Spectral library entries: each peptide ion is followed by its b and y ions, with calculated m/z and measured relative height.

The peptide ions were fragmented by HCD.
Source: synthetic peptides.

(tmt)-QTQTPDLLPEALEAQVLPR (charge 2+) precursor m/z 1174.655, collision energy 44
175.119;25 [y1]
272.172;37 [y2]
358.229;100 [b1]
385.256;11 [y3]
459.276;52 [b2]
484.324;9 [y4]
587.335;60 [b3]
612.383;5 [y5]
683.420;41 [y6]
688.383;37 [b4]
812.462;8 [y7]
900.462;65 [b6]
925.547;5 [y8]
996.584;25 [y9]
1013.547;32 [b7]
1125.626;5 [y10]
1126.631;25 [b8]
1222.679;38 [y11]
1223.683;10 [b9]
1335.763;8 [y12]
1352.726;2 [b10]
1448.847;32 [y13]
1563.874;2 [y14]
1660.927;15 [y15]

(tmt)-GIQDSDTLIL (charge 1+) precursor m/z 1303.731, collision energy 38
287.192;52 [b1]
400.276;45 [b2]
528.334;29 [b3]
643.361;83 [b4]
730.393;11 [b5]
845.420;100 [b6]
946.468;41 [b7]
1059.552;19 [b8]
1172.636;5 [b9]

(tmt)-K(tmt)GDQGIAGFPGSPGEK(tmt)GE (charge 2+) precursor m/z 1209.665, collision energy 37
562.340;45 [y3]
587.428;41 [b1]
644.450;7 [b2]
666.887;5 [b9++]
691.382;9 [y4]
748.404;8 [y5]
759.477;91 [b3]
787.441;2 [b12++]
845.457;100 [y6]
864.478;3 [b14++]
887.535;16 [b4]
932.489;14 [y7]
944.557;28 [b5]
989.510;8 [y8]
1057.641;23 [b6]
1086.563;71 [y9]
1107.628;3 [b16++]
1128.678;17 [b7]
1185.699;24 [b8]
1233.631;5 [y10]
1290.653;7 [y11]
1332.768;23 [b9]
1361.690;7 [y12]
1486.842;3 [b11]
1573.874;5 [b12]

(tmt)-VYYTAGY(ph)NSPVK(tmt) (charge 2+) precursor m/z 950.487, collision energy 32
329.239;86 [b1]
376.276;100 [y1]
475.344;7 [y2]
492.302;54 [b2]
572.397;66 [y3]
655.365;53 [b3]
659.429;24 [y4]
756.413;31 [b4]
773.472;19 [y5]
827.450;18 [b5]
884.472;7 [b6]
1073.523;22 [y7]
1127.501;8 [b7]
1144.560;19 [y8]
1241.544;6 [b8]
1245.608;18 [y9]
1408.671;15 [y10]
1524.697;11 [b11]
1571.734;18 [y11]

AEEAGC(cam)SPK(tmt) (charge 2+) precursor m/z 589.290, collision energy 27
201.087;35 [b2]
330.130;29 [b3]
376.276;18 [y1]
401.167;16 [b4]
424.729;7 [y6++]
458.188;12 [b5]
473.328;100 [y2]
489.250;17 [y7++]
560.361;63 [y3]
618.219;13 [b6]
720.391;22 [y4]
777.413;57 [y5]
848.450;20 [y6]

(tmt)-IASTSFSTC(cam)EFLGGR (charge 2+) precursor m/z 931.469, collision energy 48
175.119;54 [y1]
232.140;11 [y2]
289.162;23 [y3]
343.254;100 [b1]
402.246;17 [y4]
414.291;50 [b2]
501.323;31 [b3]
549.314;24 [y5]
602.371;21 [b4]
678.357;4 [y6]
689.403;34 [b5]
836.472;9 [b6]
838.388;4 [y7]
923.504;6 [b7]
939.435;2 [y8]
1024.551;2 [b8]
1026.467;1 [y9]

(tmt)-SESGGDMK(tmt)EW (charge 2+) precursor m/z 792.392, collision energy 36
317.202;20 [b1]
446.245;28 [b2]
533.277;11 [b3]
590.298;6 [b4]
625.826;19 [b8++]
647.320;8 [b5]
690.347;35 [b9++]
691.398;16 [y3]
762.347;100 [b6]
822.438;57 [y4]
893.387;19 [b7]
994.487;7 [y6]
1051.508;14 [y7]
1138.540;20 [y8]
1267.583;12 [y9]

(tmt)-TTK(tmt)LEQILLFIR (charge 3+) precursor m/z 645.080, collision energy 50
175.119;93 [y1]
288.203;11 [y2]
331.218;21 [b1]
395.265;27 [b3++]
432.266;15 [b2]
435.271;11 [y3]
451.807;26 [b4++]
516.329;94 [b5++]
548.355;15 [y4]
580.358;100 [b6++]
636.900;11 [b7++]
661.440;11 [y5]
693.442;4 [b8++]
774.524;10 [y6]
902.582;15 [y7]
1031.625;15 [y8]
1144.709;10 [y9]
1159.709;5 [b6]

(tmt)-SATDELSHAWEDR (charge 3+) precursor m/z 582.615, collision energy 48
175.119;71 [y1]
290.146;31 [y2]
317.202;26 [b1]
388.239;23 [b2]
407.186;3 [y6++]
419.188;8 [y3]
489.287;15 [b3]
604.314;100 [b4]
676.305;24 [y5]
733.357;41 [b5]
813.364;4 [y6]
846.441;6 [b6]
900.396;3 [y7]
933.473;4 [b7]

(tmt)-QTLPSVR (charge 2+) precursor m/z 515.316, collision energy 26
175.119;100 [y1]
274.187;5 [y2]
358.229;38 [b1]
458.272;18 [y4]
459.276;23 [b2]
571.356;12 [y5]
572.361;78 [b3]
672.404;39 [y6]
756.445;35 [b5]
855.514;48 [b6]

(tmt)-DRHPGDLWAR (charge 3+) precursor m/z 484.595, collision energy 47
175.119;80 [y1]
246.156;14 [y2]
251.153;12 [b2++]
319.682;7 [b3++]
345.197;37 [b1]
368.209;2 [b4++]
396.719;6 [b5++]
407.714;2 [y7++]
432.235;12 [y3]
454.233;100 [b6++]
501.298;17 [b2]
510.775;3 [b7++]
545.319;60 [y4]
554.294;2 [y9++]
638.357;3 [b3]
639.333;2 [b9++]
660.346;10 [y5]
717.368;31 [y6]
814.421;31 [y7]
907.458;10 [b6]
951.480;4 [y8]

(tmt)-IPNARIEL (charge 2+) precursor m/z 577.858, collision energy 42
132.102;5 [y1]
261.145;4 [y2]
343.254;100 [b1]
374.229;2 [y3]
391.248;33 [b5++]
440.307;1 [b2]
447.790;3 [b6++]
512.311;7 [b7++]
530.330;3 [y4]
554.350;28 [b3]
601.367;6 [y5]
625.387;15 [b4]
715.410;6 [y6]
812.462;100 [y7]